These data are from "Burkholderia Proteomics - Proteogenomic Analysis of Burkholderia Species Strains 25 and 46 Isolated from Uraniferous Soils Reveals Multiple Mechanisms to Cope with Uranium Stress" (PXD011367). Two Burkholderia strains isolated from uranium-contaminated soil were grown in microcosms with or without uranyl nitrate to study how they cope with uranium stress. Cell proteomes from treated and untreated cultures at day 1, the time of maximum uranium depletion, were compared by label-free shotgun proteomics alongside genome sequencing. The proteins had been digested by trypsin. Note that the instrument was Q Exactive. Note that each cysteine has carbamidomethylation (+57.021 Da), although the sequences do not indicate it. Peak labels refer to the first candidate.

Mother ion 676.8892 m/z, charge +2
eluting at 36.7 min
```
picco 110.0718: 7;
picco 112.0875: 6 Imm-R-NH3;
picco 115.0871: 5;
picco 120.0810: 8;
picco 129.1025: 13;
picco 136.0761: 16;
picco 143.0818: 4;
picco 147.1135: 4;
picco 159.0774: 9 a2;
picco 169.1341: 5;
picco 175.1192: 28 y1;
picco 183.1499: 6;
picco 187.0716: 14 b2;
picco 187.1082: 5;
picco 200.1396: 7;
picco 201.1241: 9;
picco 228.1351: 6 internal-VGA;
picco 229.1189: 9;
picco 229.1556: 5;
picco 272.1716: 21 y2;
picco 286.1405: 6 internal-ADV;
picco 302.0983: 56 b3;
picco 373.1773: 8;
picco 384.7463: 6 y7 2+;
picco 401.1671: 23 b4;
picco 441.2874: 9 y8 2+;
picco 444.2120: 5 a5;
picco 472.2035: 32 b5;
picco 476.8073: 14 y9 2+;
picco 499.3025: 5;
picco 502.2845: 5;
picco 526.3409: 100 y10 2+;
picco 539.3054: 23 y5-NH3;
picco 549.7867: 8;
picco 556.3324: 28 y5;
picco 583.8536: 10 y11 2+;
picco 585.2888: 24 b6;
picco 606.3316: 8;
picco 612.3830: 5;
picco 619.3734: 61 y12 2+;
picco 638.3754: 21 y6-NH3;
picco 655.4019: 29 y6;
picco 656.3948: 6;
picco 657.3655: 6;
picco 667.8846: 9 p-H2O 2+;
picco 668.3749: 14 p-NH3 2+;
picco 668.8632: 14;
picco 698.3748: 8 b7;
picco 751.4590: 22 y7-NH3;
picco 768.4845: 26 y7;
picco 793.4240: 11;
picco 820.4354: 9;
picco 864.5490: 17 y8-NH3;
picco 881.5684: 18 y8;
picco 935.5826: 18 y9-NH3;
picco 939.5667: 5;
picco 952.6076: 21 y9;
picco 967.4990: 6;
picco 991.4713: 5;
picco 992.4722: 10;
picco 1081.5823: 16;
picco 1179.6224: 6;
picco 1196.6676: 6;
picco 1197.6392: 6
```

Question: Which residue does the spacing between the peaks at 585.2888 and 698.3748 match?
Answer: The residue mass of leucine or isoleucine (L/I) is 113.0841, which matches the gap of 113.0860.

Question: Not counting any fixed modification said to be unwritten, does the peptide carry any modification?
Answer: None.

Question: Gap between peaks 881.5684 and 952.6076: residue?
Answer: Gap of 71.0392 observed, consistent with residue mass 71.0371 for alanine (A).

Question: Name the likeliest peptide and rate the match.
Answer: DADVALLVGARPR (confidence 0.99)